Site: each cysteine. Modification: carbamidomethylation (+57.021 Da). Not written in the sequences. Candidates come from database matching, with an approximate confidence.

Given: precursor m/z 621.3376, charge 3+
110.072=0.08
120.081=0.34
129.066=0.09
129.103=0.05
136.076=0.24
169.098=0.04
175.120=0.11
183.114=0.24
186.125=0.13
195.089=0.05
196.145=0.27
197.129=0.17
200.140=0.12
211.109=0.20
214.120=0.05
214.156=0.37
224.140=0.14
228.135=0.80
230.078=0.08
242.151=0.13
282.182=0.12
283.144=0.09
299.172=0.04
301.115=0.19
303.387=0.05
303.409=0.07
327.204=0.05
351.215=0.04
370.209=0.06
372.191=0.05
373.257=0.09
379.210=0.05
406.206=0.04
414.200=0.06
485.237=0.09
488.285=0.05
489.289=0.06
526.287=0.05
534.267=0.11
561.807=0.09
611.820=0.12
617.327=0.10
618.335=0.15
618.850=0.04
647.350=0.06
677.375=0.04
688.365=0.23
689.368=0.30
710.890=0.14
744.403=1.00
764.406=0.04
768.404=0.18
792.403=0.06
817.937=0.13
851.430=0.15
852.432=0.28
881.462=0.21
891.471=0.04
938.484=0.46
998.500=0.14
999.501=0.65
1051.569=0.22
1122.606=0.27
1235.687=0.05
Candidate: LNVN(+0.98)GGAIALGHPLGASGSR, probability 99%
Modifications: deamidation on N4
Theoretical neutral mass: 1860.9806 Da
Bonds covered: 13 of 19
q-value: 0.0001
From protein: HL08109p (Acaa, Q9VL70)
Location: 343-362
Protein's organism: Drosophila melanogaster
Neutral mass: 1860.991 Da
Peak identities: 110.072 immonium H, 129.066 int(GA), 175.120 y1, 186.125 int(NV-CO), 195.089 int(GH), 200.140 a2, 211.109 b2-NH3, 214.120 int(NV), 228.135 b2, 230.078 int(N(+0.98)GG), 242.151 int(GAI), 299.172 int(GGAI), 301.115 int(N(+0.98)GGA), 327.204 b3, 379.210 int(ALGH), 406.206 y4, 526.287 y11^2+, 534.267 y6, 561.807 y12^2+, 647.350 y7, 710.890 y16^2+, 744.403 y8, 768.404 y17^2+, 817.937 y18^2+, 881.462 y9, 938.484 y10, 1051.569 y11, 1122.606 y12, 1235.687 y13

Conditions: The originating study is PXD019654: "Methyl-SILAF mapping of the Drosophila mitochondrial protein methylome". Sample: Drosophila melanogaster. The peptides result from digestion with trypsin. The technique used to fragment the peptides was HCD.